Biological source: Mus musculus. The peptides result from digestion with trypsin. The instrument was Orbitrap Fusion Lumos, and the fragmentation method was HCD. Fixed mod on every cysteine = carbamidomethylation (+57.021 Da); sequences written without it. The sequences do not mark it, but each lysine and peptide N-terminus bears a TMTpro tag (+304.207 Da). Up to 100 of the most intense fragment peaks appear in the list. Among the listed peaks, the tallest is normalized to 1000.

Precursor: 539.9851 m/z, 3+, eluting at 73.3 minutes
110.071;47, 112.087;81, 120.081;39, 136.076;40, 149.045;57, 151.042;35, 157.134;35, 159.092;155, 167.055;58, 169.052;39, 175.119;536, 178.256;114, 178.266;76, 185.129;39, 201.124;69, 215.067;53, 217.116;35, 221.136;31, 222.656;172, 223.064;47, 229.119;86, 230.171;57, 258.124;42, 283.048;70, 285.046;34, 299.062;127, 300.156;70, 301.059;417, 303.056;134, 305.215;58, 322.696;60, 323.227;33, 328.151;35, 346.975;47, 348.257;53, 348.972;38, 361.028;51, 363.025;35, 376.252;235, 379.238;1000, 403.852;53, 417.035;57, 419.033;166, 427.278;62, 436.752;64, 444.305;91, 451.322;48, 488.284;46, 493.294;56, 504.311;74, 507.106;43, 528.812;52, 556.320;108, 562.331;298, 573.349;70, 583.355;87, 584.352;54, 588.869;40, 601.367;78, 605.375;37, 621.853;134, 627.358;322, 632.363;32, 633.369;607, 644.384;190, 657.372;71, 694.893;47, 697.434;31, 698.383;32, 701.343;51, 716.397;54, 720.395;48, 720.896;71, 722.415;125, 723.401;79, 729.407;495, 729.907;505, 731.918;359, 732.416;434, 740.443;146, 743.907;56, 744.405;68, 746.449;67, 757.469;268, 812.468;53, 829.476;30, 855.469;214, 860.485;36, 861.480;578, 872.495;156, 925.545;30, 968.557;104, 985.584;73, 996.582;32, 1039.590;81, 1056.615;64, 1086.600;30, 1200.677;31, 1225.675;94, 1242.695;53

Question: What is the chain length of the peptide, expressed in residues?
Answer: The peptide has 11 residues.

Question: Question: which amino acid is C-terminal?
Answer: The residue is arginine (R).

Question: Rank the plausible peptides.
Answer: AWALDIAELRR - confident, 99%

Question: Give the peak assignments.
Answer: y1 175.119, y3 444.305, y3^2 222.656, y4 573.349, y5 644.384, y5^2 322.696, y6 757.469, y6^2 379.238, y7 872.495, y7^2 436.752, y8 985.584, y8^2 493.294, y9 1056.615, y9^2 528.812, y10 1242.695, y10^2 621.853, b1 376.252, b2 562.331, b3 633.369, b4 746.449, b5 861.480, b10^2 722.415, y3-17 427.278, y4-17 556.320, y5-17 627.358, y6-17 740.443, y7-17 855.469, y8-17 968.557, y9-17 1039.590, y10-17 1225.675, a1 348.257, a3 605.375, internal AL-28 157.134, internal AL 185.129, internal LD-28 201.124, internal LD 229.119, internal WA 258.124, internal ALD 300.156, R-17 immonium 112.087, W immonium 159.092, intact tag 305.215

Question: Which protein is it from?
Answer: Alanine aminotransferase 1 (Gpt, Q8QZR5), residues 213 to 223.

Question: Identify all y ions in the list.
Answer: y1, y3, y4, y5, y6, y7, y8, y9 and y10.